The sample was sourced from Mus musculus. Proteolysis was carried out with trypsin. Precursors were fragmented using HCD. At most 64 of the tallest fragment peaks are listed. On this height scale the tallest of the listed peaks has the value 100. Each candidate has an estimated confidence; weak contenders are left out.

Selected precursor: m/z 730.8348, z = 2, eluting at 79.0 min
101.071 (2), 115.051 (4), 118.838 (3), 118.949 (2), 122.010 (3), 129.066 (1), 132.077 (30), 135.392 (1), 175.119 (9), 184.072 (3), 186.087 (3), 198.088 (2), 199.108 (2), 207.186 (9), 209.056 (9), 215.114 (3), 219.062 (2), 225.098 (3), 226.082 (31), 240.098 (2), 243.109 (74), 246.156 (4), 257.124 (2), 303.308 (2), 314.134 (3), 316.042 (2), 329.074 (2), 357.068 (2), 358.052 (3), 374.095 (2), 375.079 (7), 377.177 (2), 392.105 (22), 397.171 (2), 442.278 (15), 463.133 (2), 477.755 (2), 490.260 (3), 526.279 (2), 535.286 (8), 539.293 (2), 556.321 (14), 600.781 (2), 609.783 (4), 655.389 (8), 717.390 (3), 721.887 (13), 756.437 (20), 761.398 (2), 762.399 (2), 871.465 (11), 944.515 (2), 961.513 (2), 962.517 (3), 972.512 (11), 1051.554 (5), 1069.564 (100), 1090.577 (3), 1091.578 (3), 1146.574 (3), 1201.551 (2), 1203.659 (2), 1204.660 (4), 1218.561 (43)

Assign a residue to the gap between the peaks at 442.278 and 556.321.
The gap amounts to 114.043; the matching residue is asparagine (N) at residue mass 114.043.

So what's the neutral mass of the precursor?
Applying (m/z − 1.00728) × 2 yields 1459.655 Da.

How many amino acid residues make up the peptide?
The peptide has 13 residues.

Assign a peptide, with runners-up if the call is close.
1) NQC[+45.9877]PTDTVNPVAR (0.99)

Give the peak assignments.
175.12 = y1; 246.16 = y2; 442.28 = y4; 556.32 = y5; 655.39 = y6; 756.44 = y7; 871.47 = y8; 972.51 = y9; 1069.56 = y10; 535.29 = y10^2; 1218.56 = y11; 609.78 = y11^2; 243.11 = b2; 392.11 = b3; 539.29 = y5-NH3; 477.76 = y9-H2O^2; 1051.55 = y10-H2O; 526.28 = y10-H2O^2; 600.78 = y11-H2O^2; 225.10 = b2-H2O; 226.08 = b2-NH3; 374.10 = b3-H2O; 375.08 = b3-NH3; 215.11 = a2; 199.11 = internal-PT; 314.13 = internal-PTD; 463.13 = internal-C[+45.9877]PTD; 101.07 = imm Q

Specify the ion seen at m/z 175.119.
m/z 175.119 represents y1, namely the last residue (R), charge 1+.